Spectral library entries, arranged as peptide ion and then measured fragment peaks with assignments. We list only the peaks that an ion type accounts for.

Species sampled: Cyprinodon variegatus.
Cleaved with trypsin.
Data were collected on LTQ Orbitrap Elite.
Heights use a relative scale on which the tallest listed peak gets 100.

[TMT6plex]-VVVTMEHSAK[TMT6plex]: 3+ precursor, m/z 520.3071
102.0548   11.1 [imm(E)]
104.0528   15.1 [imm(M)]
110.0713   100.0 [imm(H)]
225.0979   6.8 [internal HS]
230.1702   45.2 [intact tag]
249.0984   3.9 [internal EH-H2O]
267.1089   7.3 [internal EH]
301.2437   14.7 [a1+]
327.2002   7.0 [y4-H2O++]
329.2385   37.2 [b1+]
376.2758   22.5 [y1+]
400.3124   7.9 [a2+]
428.3073   59.1 [b2+]
447.3123   35.3 [y2+]
499.3791   4.4 [a3+]
516.3346   4.7 [y3-H2O+]
527.3757   56.2 [b3+]
534.3446   87.2 [y3+]
600.4279   5.0 [a4+]
610.4116   25.4 [b4-H2O+]
628.4226   68.9 [b4+]
671.4034   29.9 [y4+]
731.4686   5.2 [a5+]
741.4532   9.4 [b5-H2O+]
759.4628   19.7 [b5+]
782.4348   5.7 [y5-H2O+]
800.4479   4.7 [y5+]
860.5114   9.5 [a6+]
888.5045   22.0 [b6+]
Assignment confidence: secure

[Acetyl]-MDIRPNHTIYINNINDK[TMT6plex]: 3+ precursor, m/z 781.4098
110.0714   85.2 [imm(H)]
136.0758   52.3 [imm(Y)]
174.0585   13.2 [b1+]
230.1705   95.6 [intact tag]
376.2754   53.7 [y1+]
491.3035   19.7 [y2+]
558.2725   11.1 [b4+]
605.3448   48.9 [y3+]
769.3659   100.0 [b6+]
832.4756   16.4 [y5+]
878.4257   68.8 [a7+]
906.4216   82.9 [b7+]
979.4767   46.3 [a8+]
989.4605   96.7 [b8-H2O+]
1007.4729   71.7 [b8+]
Assignment confidence: secure

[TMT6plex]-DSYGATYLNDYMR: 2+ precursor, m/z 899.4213
136.0757   100.0 [imm(Y)]
175.1188   97.1 [y1+]
230.1700   86.4 [intact tag]
289.1326   31.5 [y2-NH3+]
306.1591   17.8 [y2+]
345.1976   38.0 [b1+]
404.2346   26.2 [a2+]
432.2306   40.8 [b2+]
469.2228   98.4 [y3+]
567.2946   36.7 [a3+]
595.2919   23.7 [b3+]
652.3170   41.6 [b4+]
695.3542   26.2 [a5+]
723.3501   32.7 [b5+]
806.3883   31.6 [b6-H2O+]
824.4010   48.6 [b6+]
987.4525   33.3 [b7+]
Assignment confidence: secure

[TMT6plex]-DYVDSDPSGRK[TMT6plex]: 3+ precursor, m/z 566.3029
136.0758   6.3 [imm(Y)]
230.1703   33.2 [intact tag]
345.1972   16.6 [b1+]
376.2754   13.9 [y1+]
378.7318   5.0 [y5-NH3++]
398.2144   3.4 [internal PSGR]
480.2659   5.2 [a2+]
488.2748   5.5 [y7++]
508.2599   12.2 [b2+]
572.3716   6.4 [y3-NH3+]
607.3269   6.4 [b3+]
659.4047   14.7 [y4-NH3+]
722.3550   15.7 [b4+]
773.4810   100.0 [y5+]
924.4154   25.4 [b6+]
Assignment confidence: secure